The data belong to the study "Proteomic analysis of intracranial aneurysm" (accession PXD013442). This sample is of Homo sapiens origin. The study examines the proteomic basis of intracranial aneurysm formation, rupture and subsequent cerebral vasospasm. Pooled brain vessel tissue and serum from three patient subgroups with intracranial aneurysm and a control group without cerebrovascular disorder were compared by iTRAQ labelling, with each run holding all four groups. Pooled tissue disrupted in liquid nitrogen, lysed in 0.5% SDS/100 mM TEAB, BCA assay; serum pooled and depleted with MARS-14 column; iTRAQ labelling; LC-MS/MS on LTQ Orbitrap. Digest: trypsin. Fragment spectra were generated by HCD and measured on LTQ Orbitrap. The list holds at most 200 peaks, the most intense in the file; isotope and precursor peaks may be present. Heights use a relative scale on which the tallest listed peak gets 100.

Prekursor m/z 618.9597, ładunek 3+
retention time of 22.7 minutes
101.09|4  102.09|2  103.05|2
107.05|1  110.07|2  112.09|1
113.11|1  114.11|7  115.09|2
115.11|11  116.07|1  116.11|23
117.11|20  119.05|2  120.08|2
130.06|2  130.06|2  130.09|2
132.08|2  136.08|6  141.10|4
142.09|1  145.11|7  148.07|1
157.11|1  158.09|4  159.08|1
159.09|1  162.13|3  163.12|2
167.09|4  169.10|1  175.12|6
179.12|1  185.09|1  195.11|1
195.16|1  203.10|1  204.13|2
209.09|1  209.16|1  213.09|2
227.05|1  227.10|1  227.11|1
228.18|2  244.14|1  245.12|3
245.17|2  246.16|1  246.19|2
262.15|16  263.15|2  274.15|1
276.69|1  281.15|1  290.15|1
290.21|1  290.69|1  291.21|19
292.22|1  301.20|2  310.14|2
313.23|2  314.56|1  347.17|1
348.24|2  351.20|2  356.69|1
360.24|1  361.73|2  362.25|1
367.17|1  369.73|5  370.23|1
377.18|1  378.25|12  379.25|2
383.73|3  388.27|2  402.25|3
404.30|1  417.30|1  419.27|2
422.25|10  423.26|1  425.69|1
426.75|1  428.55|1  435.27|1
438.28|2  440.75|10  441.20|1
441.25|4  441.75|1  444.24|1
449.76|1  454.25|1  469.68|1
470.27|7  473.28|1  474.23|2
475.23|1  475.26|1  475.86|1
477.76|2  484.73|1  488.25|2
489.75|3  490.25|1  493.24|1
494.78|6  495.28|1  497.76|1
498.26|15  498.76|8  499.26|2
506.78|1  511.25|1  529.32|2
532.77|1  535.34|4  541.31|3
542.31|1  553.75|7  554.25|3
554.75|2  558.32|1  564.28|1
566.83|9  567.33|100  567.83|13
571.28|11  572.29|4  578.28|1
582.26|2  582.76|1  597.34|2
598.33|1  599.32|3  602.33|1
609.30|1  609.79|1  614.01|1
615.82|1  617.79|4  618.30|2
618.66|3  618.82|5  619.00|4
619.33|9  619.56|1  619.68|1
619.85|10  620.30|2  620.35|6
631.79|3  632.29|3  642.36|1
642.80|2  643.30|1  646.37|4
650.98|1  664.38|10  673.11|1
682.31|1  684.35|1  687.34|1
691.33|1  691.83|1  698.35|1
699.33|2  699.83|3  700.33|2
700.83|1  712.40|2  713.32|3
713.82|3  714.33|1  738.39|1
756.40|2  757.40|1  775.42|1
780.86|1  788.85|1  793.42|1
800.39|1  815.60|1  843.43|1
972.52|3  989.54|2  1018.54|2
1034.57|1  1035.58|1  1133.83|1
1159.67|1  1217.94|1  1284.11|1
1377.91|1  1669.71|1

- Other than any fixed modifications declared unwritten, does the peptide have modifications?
  Yes, the peptide has an iTRAQ 4-plex tag on the N-terminus, an iTRAQ 4-plex tag on K1 and carbamidomethylation on C6.

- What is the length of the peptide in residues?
  Number of residues: 12.

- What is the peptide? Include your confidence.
  * [iTRAQ4plex]-K[iTRAQ4plex]YWNDC[Carbamidomethyl]EPPDSR [99%]

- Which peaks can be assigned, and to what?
  imm. R-NH3 = 112.09, reporter ion = 114.11, reporter ion = 115.11, reporter ion = 116.11, reporter ion = 117.11, imm. Y = 136.08, tag ion = 145.11, y1-H2O = 157.11, y1-NH3 = 158.09, imm. W = 159.09, y1 = 175.12, b1(2+) = 209.16, y2-H2O = 244.14, y2-NH3 = 245.12, y2 = 262.15, y2 M+1 = 263.15, b2(2+) = 290.69, y3 = 377.18, b3(2+) = 383.73, b1 = 417.30, b4(2+) = 440.75, b4(2+) M+1 = 441.25, b4(2+) M+2 = 441.75, y4 = 474.23, y4 M+1 = 475.23, b5-NH3(2+) = 489.75, b5-NH3(2+) M+1 = 490.25, b5(2+) = 498.26, b5(2+) M+1 = 498.76, b5(2+) M+2 = 499.26, y5 = 571.28, y5 M+1 = 572.29, b6(2+) = 578.28, b7(2+) = 642.80, b7(2+) M+1 = 643.30, y6-H2O = 682.31, b8(2+) = 691.33, b8(2+) M+1 = 691.83, b10-NH3(2+) = 788.85

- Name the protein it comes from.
  Histidine-rich glycoprotein (HRG, P04196), residues 84 to 95.

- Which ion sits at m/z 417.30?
  Ion: b1. m/z: 417.30. Corresponds to the first residue (K), charge 1+.

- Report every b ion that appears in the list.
  b1, b2, b3, b4, b5, b6, b7 and b8.